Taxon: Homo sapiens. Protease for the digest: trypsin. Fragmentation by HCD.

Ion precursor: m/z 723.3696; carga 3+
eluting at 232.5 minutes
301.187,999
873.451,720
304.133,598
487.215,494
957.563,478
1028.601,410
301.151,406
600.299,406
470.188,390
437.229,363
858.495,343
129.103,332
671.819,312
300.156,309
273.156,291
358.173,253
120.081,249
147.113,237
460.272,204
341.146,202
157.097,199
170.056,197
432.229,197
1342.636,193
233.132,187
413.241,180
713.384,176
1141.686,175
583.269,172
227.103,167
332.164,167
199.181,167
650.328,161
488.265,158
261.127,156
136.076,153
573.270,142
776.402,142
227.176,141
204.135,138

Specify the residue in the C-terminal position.
Lysine, symbol K.

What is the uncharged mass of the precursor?
A neutral mass of 2167.087 Da follows from (m/z − 1.00728) × 3.

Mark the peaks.
129.103 y1-H2O | 147.113 y1 | 170.056 b2-H2O | 199.181 int(LI-CO) | 204.135 y2 | 227.103 int(PE) | 227.176 int(LI) | 300.156 int(LGE) | 301.151 b3 | 301.187 y3 | 332.164 int(SIM) | 341.146 int(PEN) | 358.173 b4 | 413.241 int(LGEL) | 432.229 y4 | 437.229 y9++ | 470.188 int(PENE) | 487.215 b5 | 573.270 int(PGSSIM) | 600.299 b6 | 671.819 y13++ | 713.384 b7 | 776.402 y8 | 873.451 y9 | 1342.636 y13

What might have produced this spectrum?
(carb)-SGLGELILPENEPGSSIMPGK (almost certain)

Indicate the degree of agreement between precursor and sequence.
Using the theoretical m/z of 723.3683, one obtains an error of +1.8 ppm.